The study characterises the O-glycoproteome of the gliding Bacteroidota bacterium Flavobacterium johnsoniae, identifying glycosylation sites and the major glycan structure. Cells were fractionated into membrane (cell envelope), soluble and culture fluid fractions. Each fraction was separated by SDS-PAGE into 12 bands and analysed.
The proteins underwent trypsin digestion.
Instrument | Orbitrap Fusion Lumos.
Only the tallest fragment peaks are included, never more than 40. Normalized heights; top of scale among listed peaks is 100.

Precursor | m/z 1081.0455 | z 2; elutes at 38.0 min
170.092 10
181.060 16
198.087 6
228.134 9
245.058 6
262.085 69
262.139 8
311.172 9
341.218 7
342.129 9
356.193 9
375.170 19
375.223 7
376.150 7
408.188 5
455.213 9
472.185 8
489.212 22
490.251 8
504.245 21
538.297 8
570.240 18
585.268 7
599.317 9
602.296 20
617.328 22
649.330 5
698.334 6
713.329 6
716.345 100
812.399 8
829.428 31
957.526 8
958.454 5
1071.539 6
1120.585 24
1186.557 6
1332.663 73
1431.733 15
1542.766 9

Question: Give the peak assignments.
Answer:
b2-CH4SO+ 198.087
int IN 228.134
b2-NH3+ 245.058
b2+ 262.085
y2+ 262.139
b3-CH4SO+ 311.172
int INL 341.218
int PED 342.129
int NLQ 356.193
b3+ 375.170
y3+ 375.223
int PDY 376.150
int LPED 455.213
b4-NH3+ 472.185
b4+ 489.212
y4+ 490.251
int PDYK 504.245
b5-CH4SO+ 538.297
int PEDLD 570.240
b5-NH3+ 585.268
b5+ 602.296
int PDYKL 617.328
y6-H2O+ 698.334
b6-NH3+ 713.329
y6+ 716.345
b7-NH3+ 812.399
b7+ 829.428
y8+ 957.526
y9+ 1120.585
b10-H2O+ 1186.557
b11+ 1332.663
y12+ 1431.733
y13-NH3+ 1542.766

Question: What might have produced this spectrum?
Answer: NM(ox)INLQVPDYKLPEDLDK - 0.99

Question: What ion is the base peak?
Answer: At m/z 716.345: y6+, corresponding to the last 6 residues (PEDLDK), charge 1+.

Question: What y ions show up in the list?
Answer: y2, y3, y4, y6, y8, y9 and y12.